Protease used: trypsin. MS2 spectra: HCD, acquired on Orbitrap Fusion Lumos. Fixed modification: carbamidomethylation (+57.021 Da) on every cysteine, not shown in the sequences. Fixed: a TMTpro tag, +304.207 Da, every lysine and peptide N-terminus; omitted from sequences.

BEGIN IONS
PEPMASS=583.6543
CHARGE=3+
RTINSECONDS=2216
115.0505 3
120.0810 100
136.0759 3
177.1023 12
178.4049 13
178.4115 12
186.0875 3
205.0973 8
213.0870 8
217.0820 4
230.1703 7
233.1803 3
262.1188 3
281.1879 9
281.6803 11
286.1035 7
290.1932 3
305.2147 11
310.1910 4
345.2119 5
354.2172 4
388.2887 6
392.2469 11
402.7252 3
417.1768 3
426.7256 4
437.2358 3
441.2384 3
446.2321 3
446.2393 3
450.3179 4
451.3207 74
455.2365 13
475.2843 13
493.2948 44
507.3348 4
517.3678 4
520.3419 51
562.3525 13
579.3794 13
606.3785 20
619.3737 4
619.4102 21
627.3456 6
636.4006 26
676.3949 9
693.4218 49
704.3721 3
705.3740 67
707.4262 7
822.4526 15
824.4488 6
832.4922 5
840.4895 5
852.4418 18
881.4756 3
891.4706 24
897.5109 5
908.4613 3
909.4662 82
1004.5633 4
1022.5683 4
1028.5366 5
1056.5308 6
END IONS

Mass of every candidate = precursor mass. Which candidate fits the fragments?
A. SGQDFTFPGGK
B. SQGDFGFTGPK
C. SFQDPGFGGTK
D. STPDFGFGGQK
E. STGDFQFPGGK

D = STPDFGFGGQK.

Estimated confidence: very strong
Matched peaks:
mz,ion
451.3207,y1
579.3794,y2
290.1932,y2++
636.4006,y3
693.4218,y4
840.4895,y5
897.5109,y6
392.2469,b1
493.2948,b2
705.3740,b4
852.4418,b5
909.4662,b6
1056.5308,b7
281.6803,y2-NH3++
619.3737,y3-NH3
310.1910,y3-NH3++
676.3949,y4-NH3
475.2843,b2-H2O
562.3525,a3
824.4488,a5
881.4756,a6
1028.5366,a7
115.0505,int GG
177.1023,int FG-CO
186.0875,int GQ
205.0973,int FG
213.0870,int PD
262.1188,int GFG
417.1768,int PDFG
120.0810,immonium F
305.2147,cleaved tag